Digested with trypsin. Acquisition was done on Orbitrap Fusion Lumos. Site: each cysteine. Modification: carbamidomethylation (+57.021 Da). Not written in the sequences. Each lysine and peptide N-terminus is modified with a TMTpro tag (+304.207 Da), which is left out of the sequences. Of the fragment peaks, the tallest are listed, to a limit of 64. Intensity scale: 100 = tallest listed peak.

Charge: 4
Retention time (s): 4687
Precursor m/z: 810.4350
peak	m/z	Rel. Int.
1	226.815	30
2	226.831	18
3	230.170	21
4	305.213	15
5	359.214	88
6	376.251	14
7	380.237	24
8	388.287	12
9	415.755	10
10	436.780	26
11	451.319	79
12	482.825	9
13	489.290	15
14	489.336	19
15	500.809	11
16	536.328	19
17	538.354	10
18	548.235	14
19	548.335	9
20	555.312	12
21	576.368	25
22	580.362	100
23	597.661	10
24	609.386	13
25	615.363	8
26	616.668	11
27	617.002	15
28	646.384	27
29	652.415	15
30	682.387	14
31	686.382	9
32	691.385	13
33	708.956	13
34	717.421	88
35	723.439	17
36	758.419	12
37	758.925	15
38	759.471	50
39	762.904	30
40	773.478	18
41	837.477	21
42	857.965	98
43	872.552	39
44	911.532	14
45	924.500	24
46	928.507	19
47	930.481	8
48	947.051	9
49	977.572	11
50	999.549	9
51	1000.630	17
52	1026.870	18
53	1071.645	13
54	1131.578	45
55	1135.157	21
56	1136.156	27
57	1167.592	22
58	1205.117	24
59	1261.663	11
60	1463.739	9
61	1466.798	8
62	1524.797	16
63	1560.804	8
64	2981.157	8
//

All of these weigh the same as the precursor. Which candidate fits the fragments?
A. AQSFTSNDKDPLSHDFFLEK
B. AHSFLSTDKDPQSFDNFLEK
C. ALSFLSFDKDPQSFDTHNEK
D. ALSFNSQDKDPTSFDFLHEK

D; ALSFNSQDKDPTSFDFLHEK.

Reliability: near certain
Matched peaks: 305.213 is whole tag | 359.214 is y3++ | 376.251 is b1 | 415.755 is y4++ | 451.319 is y1 | 489.290 is y5++ | 489.336 is b2 | 548.235 is int. PTSFD | 548.335 is int. DK | 576.368 is b3 | 580.362 is y2 | 691.385 is y12+++ | 717.421 is y3 | 723.439 is b4 | 762.904 is y10++ | 837.477 is b5 | 857.965 is b10++ | 977.572 is y5 | 1131.578 is b15++ | 1167.592 is b8 | 1205.117 is b16++ | 1261.663 is b17++ | 1524.797 is y10